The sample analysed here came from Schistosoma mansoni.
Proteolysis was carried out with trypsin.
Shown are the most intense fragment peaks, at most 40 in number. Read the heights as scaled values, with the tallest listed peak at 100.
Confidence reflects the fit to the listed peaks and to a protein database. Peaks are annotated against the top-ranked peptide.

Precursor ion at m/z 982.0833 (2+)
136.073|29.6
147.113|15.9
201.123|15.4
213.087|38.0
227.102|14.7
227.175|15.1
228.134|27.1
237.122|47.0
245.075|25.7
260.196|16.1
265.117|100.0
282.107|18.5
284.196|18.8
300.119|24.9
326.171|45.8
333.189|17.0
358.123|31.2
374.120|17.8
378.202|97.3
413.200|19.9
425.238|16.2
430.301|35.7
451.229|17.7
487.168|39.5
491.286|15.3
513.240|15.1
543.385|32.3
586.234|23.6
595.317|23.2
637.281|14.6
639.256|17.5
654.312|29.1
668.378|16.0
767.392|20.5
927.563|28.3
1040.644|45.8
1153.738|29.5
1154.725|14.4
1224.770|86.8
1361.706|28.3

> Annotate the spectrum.
147.113: y1
228.134: b2
260.196: y2
282.107: int SPD-H2O
284.196: int LVA
300.119: int SPD
326.171: int PDL
413.200: int SPDL
425.238: int PDLV
430.301: y4
543.385: y5
927.563: y8
1040.644: y9
1153.738: y10
1224.770: y11

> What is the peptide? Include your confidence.
LNSPDLVALIQQQIGIIK (secure)

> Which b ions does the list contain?
b2.